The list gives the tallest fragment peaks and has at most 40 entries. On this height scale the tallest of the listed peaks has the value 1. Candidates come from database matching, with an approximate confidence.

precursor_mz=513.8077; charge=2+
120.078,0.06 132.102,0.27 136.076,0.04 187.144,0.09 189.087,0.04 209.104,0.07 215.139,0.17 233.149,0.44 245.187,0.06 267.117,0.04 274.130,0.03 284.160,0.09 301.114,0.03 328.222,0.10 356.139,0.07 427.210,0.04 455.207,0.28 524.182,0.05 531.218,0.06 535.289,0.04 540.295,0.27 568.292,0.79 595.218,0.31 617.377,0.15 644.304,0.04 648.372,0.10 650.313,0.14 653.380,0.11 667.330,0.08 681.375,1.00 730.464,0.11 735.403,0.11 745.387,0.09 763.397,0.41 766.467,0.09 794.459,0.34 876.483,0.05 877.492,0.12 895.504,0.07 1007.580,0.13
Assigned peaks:
132.102: y1
209.104: b2
215.139: y2-18
233.149: y2
328.222: y3-18
356.139: b3
427.210: a4
455.207: b4
540.295: a5
568.292: b5
617.377: b6-64
653.380: a6
681.375: b6
730.464: b7-64
766.467: a7
794.459: b7
877.492: b8-18
895.504: b8
Candidate sequences:
#1 HAM[Oxidation]VILLTL | 0.99
Chemical formula: C47H83N11O12S; Precursor error: +6.3 ppm; Share of listed intensity explained: 68%; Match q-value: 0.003; Protein: Integrator complex subunit 1 (INTS1, Q8N201); Protein's organism: Homo sapiens; Order taken from the database: H1-A2

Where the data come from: This one is from Homo sapiens. Experimental condition: strain: C1R.B*35:01; material: B-lymphoblastoid cells; genotype: transfected with HLA-B*35:01; treatment: uninfected; extract: HLA class I peptides immunopurified with W6/32 antibody; fraction: pool 7. No protease was used to prepare these peptides. Spectrometer: Q Exactive.